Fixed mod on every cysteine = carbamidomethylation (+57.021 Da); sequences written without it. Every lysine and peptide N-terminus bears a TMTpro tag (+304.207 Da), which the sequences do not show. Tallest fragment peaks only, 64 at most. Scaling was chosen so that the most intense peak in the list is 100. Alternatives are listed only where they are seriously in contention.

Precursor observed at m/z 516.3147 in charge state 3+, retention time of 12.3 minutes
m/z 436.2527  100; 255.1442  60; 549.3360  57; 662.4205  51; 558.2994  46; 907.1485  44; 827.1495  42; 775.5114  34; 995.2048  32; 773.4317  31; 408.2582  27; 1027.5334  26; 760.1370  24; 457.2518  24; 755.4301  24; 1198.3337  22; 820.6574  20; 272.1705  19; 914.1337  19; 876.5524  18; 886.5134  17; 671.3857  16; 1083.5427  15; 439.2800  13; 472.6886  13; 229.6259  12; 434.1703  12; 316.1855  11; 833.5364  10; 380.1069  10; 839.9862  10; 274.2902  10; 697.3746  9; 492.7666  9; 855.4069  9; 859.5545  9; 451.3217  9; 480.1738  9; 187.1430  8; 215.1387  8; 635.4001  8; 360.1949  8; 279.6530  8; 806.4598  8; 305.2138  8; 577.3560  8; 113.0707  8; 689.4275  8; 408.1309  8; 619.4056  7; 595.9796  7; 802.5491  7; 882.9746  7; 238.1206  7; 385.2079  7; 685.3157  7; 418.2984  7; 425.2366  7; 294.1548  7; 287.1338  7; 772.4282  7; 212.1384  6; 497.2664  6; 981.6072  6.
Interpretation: MILLTLTGQPR
Estimated confidence: very strong, 99%
Mods: only the fixed ones; Precursor mass error: -0.9 ppm; Share of listed intensity explained: 46%; Backbone bonds with an ion: 8 of 10; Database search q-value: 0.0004; From protein: NADH-ubiquinone oxidoreductase chain 5 (MT-ND5, P03915); Observed mass: 1545.922 Da
Fragment ions: b1 (436.25) | y2-NH3 (255.14) | b2 (549.34) | b3 (662.42) | y5 (558.30) | b4 (775.51) | a1 (408.26) | y4 (457.25) | y2 (272.17) | b5 (876.55) | y6 (671.39) | internal TLT (316.19) | internal LT-CO (187.14) | internal LT (215.14) | y5(2+) (279.65) | cleaved tag (305.21) | internal TGQ (287.13) | y7 (772.43)

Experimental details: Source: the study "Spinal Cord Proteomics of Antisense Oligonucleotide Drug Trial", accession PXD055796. Sample from Homo sapiens. Sample conditions: run type: fraction series; material: spinal cord tissue; extract: high-pH reversed-phase peptide fraction; fraction: 54. Proteins were cut into peptides with trypsin. Spectra from Orbitrap Astral, fragmentation method HCD.